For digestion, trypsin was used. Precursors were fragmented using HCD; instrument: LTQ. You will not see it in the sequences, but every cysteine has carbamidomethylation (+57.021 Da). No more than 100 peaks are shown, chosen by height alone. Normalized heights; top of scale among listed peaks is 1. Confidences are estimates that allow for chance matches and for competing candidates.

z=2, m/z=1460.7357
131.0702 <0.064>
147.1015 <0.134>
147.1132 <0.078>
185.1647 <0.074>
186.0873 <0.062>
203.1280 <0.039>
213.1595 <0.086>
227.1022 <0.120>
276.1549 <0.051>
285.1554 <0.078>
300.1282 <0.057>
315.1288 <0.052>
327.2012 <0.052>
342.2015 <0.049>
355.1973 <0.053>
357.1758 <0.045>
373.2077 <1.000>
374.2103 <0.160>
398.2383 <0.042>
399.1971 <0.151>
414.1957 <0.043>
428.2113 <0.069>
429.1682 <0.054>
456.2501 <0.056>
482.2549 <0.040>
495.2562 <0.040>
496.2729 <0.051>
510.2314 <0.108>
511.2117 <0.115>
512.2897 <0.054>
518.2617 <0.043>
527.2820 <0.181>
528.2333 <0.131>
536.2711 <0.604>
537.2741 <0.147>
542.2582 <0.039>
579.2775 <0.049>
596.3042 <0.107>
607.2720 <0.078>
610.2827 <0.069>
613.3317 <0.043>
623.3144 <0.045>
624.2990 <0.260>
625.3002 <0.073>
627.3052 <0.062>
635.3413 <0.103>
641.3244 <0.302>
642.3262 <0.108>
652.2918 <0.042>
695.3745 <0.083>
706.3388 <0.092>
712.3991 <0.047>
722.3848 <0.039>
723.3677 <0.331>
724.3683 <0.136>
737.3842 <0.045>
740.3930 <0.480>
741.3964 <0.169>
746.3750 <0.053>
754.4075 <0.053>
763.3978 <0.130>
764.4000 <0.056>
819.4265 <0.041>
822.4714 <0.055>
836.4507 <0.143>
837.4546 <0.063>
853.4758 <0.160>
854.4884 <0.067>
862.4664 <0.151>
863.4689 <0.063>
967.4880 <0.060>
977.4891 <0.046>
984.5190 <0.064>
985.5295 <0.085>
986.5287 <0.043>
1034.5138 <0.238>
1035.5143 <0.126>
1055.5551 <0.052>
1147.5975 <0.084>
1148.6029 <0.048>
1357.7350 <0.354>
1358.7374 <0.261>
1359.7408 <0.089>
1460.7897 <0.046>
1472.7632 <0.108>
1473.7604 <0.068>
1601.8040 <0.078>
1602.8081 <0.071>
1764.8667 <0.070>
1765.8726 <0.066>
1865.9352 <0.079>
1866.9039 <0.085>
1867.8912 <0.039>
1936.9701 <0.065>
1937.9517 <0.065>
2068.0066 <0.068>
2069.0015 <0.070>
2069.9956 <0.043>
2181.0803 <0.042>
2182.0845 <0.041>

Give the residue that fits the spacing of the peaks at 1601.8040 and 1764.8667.
Observed 163.0627, residue mass 163.0633, matched to tyrosine (Y).

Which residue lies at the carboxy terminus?
K, lysine.

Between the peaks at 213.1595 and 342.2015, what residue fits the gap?
Observed difference: 129.0420. Matching residue: glutamate (E). Residue mass: 129.0426.

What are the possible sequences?
1) VIENANVIMATYEDPLLGDVQVYPEK, probability 0.99

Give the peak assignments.
147.1132 y1
185.1647 a2
186.0873 NA internal
213.1595 b2
227.1022 PE internal
276.1549 y2
285.1554 ANV internal
300.1282 NAN internal
315.1288 ENA internal
327.2012 NVI internal
342.2015 b3
355.1973 y3-H2O
357.1758 IEN internal
373.2077 y3
374.2103 y3 13C
398.2383 ANVI internal
399.1971 NANV internal
428.2113 IENA internal
496.2729 PLLGD internal
518.2617 y4-H2O
527.2820 b5
536.2711 y4
537.2741 y4 13C
613.3317 a6
623.3144 b6-H2O
624.2990 b6-NH3
625.3002 b6-NH3 13C
635.3413 y5
641.3244 b6
642.3262 b6 13C
712.3991 a7
722.3848 b7-H2O
723.3677 b7-NH3
724.3683 b7-NH3 13C
740.3930 b7
741.3964 b7 13C
746.3750 y6-NH3
763.3978 y6
764.4000 y6 13C
836.4507 b8-NH3
837.4546 b8-NH3 13C
853.4758 b8
862.4664 y7
863.4689 y7 13C
967.4880 b9-NH3
977.4891 y8
984.5190 b9
1034.5138 y9
1035.5143 y9 13C
1055.5551 b10
1147.5975 y10
1148.6029 y10 13C
1357.7350 y12
1358.7374 y12 13C
1359.7408 y12 13C2
1472.7632 y13
1473.7604 y13 13C
1601.8040 y14
1602.8081 y14 13C
1764.8667 y15
1765.8726 y15 13C
2068.0066 y18
2069.0015 y18 13C
2069.9956 y18 13C2
2181.0803 y19
2182.0845 y19 13C

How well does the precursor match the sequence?
Theory gives m/z 1460.7361; the error is then -0.2 ppm.

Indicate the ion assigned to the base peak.
The signal at m/z 373.2077 is annotated y3: the last 3 residues (PEK), charge 1+.